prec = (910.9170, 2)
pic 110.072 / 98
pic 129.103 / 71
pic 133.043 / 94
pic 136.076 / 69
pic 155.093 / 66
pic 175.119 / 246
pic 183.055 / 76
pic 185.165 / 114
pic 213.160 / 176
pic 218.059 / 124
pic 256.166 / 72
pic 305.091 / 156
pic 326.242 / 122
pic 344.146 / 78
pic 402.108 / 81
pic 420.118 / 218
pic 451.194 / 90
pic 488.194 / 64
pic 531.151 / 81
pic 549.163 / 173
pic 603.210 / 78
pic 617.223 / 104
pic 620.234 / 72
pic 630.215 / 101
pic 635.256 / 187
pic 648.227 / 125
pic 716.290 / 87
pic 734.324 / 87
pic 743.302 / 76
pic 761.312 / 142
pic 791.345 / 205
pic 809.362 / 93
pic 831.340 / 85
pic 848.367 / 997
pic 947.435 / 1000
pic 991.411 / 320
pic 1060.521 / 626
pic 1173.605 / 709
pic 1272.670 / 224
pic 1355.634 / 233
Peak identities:
- y1, 175.119
- y5, 635.256
- y6, 734.324
- y7, 791.345
- y8, 848.367
- y9, 947.435
- y10, 1060.521
- y11, 1173.605
- y12, 1272.670
- b2, 218.059
- b3, 305.091
- b4, 420.118
- b5, 549.163
- b6, 648.227
- b7, 761.312
- y8-NH3, 831.340
- b4-H2O, 402.108
- b5-H2O, 531.151
- b6-H2O, 630.215
- b7-H2O, 743.302
- a1, 133.043
- a6, 620.234
- int(VL-CO), 185.165
- int(VL), 213.160
- int(VLI), 326.242
- int(DEV), 344.146
Call: C[+57.0215]GSDEVLIVGGVGC[+57.0215]NER
Assignment confidence: 0.99
Mods: carbamidomethylation on C1 and carbamidomethylation on C14; Calculated monoisotopic mass: 1819.8193 Da; Mass error: +0.1 ppm; Matched intensity: 81%; Bond coverage: 12 of 16; Neutral mass: 1819.819 Da; Specificity: one end was not made by the enzyme

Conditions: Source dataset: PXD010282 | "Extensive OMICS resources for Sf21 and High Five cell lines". The study's record names Spodoptera frugiperda and Trichoplusia ni. The sample: strain: Sf21; material: cells; extract: tryptic peptides, high pH reversed-phase prefractionated; method: MaxQuant Andromeda peak list, HCD FTMS. Protein cleavage by trypsin. Note that fragments of known charge are reported as if singly charged.